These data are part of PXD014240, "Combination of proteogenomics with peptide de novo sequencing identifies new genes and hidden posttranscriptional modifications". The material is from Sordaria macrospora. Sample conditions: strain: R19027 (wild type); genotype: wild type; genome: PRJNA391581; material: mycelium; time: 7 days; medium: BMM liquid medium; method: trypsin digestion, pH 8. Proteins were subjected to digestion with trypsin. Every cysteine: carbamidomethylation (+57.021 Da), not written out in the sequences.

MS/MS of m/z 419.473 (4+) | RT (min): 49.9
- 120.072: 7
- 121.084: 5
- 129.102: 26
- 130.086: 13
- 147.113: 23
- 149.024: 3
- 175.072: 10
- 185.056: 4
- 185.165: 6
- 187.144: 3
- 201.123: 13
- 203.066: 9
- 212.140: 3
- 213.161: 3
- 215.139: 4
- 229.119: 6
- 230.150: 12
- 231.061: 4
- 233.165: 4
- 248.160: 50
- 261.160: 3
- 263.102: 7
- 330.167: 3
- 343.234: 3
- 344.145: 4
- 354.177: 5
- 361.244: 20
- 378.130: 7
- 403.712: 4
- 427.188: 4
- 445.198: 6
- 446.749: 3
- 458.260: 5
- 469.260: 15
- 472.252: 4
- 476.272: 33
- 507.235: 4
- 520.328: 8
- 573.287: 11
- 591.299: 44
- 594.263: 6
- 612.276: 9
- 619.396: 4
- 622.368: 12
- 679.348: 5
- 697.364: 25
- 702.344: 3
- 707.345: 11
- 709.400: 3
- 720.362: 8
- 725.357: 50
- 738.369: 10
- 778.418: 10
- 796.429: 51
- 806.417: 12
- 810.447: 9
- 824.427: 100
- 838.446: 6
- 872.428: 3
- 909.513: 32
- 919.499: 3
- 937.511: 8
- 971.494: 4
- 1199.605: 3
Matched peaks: 147.113 [y1] | 248.160 [y2] | 361.244 [y3] | 476.272 [y4] | 591.299 [y5] | 738.369 [y6] | 203.066 [b2] | 612.276 [b6] | 725.357 [b7] | 824.427 [b8] | 937.511 [b9] | 469.260 [b9^2+] | 1199.605 [b11] | 129.102 [y1-18] | 130.086 [y1-17] | 230.150 [y2-18] | 343.234 [y3-18] | 458.260 [y4-18] | 573.287 [y5-18] | 720.362 [y6-18] | 185.056 [b2-18] | 507.235 [b5-18] | 594.263 [b6-18] | 707.345 [b7-18] | 354.177 [b7-18^2+] | 806.417 [b8-18] | 403.712 [b8-18^2+] | 919.499 [b9-18] | 175.072 [a2] | 697.364 [a7] | 796.429 [a8] | 909.513 [a9] | 185.165 [int(LV-28)] | 187.144 [int(LT-28)] | 201.123 [int(SL)] | 213.161 [int(LV)] | 215.139 [int(LT)] | 229.119 [int(DL)] | 231.061 [int(DD)] | 233.165 [int(IF-28)] | 261.160 [int(IF)] | 263.102 [int(FD)] | 330.167 [int(DLT)] | 344.145 [int(DDL)] | 378.130 [int(FDD)]
Peptide: DSGKHSLVIFDDLTK, probability 99%
Modifications: none
Intensity explained: 87%
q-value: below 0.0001
Species: Sordaria macrospora
Neutral mass: 1673.863 Da